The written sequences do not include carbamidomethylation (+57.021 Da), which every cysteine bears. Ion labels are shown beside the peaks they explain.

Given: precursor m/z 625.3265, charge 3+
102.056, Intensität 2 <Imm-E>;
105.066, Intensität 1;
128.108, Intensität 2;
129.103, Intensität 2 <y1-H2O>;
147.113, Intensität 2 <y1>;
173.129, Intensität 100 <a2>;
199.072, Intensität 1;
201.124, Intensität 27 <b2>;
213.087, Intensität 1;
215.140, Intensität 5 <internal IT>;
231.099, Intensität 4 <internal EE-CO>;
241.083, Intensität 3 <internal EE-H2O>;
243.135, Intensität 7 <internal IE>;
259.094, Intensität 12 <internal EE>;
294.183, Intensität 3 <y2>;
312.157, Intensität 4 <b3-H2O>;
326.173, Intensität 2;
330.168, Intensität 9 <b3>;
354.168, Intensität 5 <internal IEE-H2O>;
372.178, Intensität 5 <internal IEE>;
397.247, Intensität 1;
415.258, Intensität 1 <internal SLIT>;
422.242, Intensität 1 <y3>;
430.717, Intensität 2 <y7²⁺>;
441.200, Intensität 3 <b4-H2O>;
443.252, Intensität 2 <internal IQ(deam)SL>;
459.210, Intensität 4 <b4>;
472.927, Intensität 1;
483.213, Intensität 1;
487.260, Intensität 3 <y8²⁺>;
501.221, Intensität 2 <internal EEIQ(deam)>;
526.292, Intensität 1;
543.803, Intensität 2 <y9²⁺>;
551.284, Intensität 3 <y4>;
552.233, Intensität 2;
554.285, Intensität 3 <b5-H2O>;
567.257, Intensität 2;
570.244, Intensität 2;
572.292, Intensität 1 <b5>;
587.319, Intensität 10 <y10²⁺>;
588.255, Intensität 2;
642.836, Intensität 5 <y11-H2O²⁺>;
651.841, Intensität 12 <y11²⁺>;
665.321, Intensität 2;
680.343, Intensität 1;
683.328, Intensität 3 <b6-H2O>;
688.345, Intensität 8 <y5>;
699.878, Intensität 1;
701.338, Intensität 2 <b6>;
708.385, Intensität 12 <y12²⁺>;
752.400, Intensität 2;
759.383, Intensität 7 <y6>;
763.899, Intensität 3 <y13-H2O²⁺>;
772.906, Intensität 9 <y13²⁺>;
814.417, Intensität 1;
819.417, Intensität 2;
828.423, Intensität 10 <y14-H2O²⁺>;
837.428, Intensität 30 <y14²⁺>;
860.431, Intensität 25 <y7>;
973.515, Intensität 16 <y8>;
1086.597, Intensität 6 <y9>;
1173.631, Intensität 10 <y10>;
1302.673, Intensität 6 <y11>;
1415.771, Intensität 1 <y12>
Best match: SIEEIQ(deam)SLITAHEQFK
P(correct): 99%
Theoretical neutral mass: 1872.9469 Da
Protein: Alpha-actinin-2 (ACTN2, P35609)
Organism: Homo sapiens
Residues whose order the peaks leave open: S1-I2

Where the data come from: Sample: Homo sapiens. Sample details: clinical group: histologically normal; time: adult; material: heart; extract: basic reversed-phase peptide fractionation; method: basic reversed-phase fractionation, LTQ Orbitrap Velos; fraction: 25. Ions fragmented via HCD.